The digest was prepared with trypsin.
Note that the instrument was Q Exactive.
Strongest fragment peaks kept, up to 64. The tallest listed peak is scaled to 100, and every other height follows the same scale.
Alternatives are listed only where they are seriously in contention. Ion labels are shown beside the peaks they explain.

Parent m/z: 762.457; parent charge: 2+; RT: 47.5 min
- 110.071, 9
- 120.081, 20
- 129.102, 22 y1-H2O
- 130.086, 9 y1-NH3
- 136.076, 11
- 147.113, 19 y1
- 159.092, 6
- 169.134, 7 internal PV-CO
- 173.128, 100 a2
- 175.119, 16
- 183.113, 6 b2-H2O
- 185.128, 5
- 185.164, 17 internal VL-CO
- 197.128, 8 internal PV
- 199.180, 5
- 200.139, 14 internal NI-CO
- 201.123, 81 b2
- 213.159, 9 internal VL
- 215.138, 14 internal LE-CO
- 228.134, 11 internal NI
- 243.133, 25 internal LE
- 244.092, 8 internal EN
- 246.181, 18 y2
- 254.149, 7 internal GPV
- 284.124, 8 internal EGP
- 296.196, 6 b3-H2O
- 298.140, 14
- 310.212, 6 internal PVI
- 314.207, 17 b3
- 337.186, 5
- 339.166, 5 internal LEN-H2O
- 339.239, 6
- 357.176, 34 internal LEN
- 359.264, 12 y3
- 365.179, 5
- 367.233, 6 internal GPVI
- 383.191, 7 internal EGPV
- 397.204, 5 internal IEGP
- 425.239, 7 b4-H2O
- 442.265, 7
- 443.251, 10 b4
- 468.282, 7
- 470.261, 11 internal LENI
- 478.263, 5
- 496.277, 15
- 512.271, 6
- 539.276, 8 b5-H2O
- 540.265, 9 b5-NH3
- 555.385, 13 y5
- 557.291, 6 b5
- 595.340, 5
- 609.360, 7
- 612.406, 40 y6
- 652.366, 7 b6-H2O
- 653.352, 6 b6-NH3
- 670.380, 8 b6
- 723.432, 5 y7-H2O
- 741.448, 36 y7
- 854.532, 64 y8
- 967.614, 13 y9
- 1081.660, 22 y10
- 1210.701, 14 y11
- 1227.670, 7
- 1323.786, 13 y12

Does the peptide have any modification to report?
No reportable modification.

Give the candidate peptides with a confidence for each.
TVLENIIEGPVIVK (0.99)

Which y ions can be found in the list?
y1, y2, y3, y5, y6, y7, y8, y9, y10, y11 and y12.

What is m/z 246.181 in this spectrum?
It is y2 at m/z 246.181: the last 2 residues (VK), charge 1+.

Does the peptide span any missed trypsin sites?
There are none.